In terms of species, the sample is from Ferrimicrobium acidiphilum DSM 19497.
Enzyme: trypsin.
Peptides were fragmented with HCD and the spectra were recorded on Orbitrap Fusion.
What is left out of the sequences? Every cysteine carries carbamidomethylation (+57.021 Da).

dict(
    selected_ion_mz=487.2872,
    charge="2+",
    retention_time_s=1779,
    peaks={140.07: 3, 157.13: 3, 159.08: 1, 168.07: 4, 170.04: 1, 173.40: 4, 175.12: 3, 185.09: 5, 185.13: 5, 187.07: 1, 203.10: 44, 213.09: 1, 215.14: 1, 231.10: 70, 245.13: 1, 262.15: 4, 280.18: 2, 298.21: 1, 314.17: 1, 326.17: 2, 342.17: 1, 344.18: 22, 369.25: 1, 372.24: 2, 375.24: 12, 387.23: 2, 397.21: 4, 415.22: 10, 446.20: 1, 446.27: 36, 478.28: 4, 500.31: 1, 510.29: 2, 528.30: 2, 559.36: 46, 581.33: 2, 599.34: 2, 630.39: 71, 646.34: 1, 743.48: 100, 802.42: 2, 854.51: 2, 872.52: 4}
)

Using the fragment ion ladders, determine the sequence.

For the precursor at m/z 487.2872 in charge state 2+, the neutral mass is 972.560 Da.

y series, C-terminal residue first, counted from water plus a proton (19.018):
y1 175.12: +156.10 = R
y2 262.15: +87.03 = S
y3 375.24: +113.09 = L/I
y4 446.27: +71.03 = A
y5 559.36: +113.09 = L/I
y6 630.39: +71.03 = A
y7 743.48: +113.09 = L/I
y8 872.52: +129.04 = E
From the last y ion up to MH+: 101.05 = T

b series from the N-terminal end, starting value H+ (1.007):
b2 231.10: +230.09 = a gap that could be E + T, or M + V
b3 344.18: +113.08 = L/I
b4 415.22: +71.04 = A
b5 528.30: +113.08 = L/I
b6 599.34: +71.04 = A
Gap between the last b ion and the whole peptide (MH+, less water): 356.22 = a gap, left open

The peptide in the match is TELALALSR, at 972.560 Da by calculation. The steps do not tell L from I, so the letters chosen there are not shown by the ladders.

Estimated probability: 99%
Identified fragments: y7 (743.48), y6 (630.39), b2 (231.10), y5 (559.36), a2 (203.10), y4 (446.27), b3 (344.18), y3 (375.24), b4 (415.22), int LA (185.13), y2 (262.15), y8 (872.52), b4-H2O (397.21), prec-H2O++ (478.28), y1 (175.12), int LA-CO (157.13), y7++ (372.24), b3-H2O (326.17), b6 (599.34), b5 (528.30), a4 (387.23), y8-H2O (854.51), b5-H2O (510.29), y5++ (280.18), b6-H2O (581.33), b2-H2O (213.09), int LAL (298.21), a5 (500.31), int ELA (314.17), int LALA (369.25), y2-NH3 (245.13)